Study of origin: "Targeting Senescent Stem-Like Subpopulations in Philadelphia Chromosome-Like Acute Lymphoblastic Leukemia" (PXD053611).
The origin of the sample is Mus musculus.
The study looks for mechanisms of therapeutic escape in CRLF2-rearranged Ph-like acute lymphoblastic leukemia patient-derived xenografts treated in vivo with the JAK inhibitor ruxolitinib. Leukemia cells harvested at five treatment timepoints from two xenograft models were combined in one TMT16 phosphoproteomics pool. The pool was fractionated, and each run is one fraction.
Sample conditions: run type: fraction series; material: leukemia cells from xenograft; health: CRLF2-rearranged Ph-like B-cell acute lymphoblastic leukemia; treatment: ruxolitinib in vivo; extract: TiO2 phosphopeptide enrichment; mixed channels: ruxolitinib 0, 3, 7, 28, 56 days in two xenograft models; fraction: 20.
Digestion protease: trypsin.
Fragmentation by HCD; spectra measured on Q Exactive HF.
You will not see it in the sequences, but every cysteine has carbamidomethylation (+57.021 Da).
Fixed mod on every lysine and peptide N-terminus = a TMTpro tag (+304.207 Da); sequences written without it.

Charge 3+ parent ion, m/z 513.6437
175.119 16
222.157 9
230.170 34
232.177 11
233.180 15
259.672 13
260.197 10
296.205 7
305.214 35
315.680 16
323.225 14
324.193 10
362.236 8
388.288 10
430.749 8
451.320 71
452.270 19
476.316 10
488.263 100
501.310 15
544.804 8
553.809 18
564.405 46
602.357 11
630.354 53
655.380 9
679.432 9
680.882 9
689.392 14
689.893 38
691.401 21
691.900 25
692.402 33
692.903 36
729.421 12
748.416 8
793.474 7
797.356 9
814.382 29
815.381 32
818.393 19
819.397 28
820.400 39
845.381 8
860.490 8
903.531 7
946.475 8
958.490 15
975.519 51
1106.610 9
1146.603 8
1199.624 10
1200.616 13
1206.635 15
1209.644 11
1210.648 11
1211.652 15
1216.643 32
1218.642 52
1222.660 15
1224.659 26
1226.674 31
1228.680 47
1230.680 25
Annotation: 259.672 b2^2 | 305.214 tag ion | 315.680 b3-NH3^2 | 324.193 b3^2 | 362.236 b1 | 430.749 b5^2 | 451.320 y1 | 488.263 b6^2 | 501.310 b2-NH3 | 544.804 b7^2 | 564.405 y2 | 630.354 b3-NH3 | 679.432 y3 | 729.421 b4-NH3 | 793.474 y4 | 860.490 b5 | 958.490 b6-NH3 | 975.519 b6
Putative peptide: GREVNDLK
Chance of being right: 99%
Other contenders: none found
Modified residues: only the fixed ones; Calculated mass: 1537.9073 Da; Share of listed intensity explained: 36%; Bond coverage: 7 of 7; Protein match: DNA topoisomerase 2-beta (Top2b, Q64511)